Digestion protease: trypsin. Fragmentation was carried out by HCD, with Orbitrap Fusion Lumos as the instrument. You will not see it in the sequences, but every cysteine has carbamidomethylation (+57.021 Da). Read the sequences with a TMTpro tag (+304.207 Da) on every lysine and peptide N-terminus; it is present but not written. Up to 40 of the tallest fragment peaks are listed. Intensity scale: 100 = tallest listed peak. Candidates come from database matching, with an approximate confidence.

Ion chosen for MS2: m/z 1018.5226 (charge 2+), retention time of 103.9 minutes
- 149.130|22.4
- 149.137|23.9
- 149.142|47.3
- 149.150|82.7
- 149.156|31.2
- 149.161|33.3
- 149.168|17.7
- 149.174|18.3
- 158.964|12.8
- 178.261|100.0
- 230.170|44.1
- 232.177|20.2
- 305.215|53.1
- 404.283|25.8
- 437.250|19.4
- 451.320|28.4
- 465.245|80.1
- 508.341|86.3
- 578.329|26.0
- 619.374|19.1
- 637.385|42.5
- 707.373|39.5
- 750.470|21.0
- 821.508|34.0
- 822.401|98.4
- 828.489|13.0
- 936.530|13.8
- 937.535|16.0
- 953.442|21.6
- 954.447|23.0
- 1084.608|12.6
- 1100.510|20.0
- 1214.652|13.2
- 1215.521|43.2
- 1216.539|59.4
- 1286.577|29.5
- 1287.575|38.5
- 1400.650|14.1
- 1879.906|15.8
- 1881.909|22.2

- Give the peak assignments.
  305.215 → whole tag
437.250 → a1+
451.320 → y1+
465.245 → b1+
508.341 → y2+
578.329 → b2+
619.374 → y3-H2O+
637.385 → y3+
707.373 → b3+
750.470 → y4+
821.508 → y5+
822.401 → b4+
936.530 → y6+
937.535 → y6+ M+1
953.442 → b5+
954.447 → b5+ M+1
1100.510 → b6+
1214.652 → y8+
1286.577 → b8+
1287.575 → b8+ M+1

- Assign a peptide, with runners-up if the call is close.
  CLEDMFDALEGK
Match probability: 99%
Next best: n/a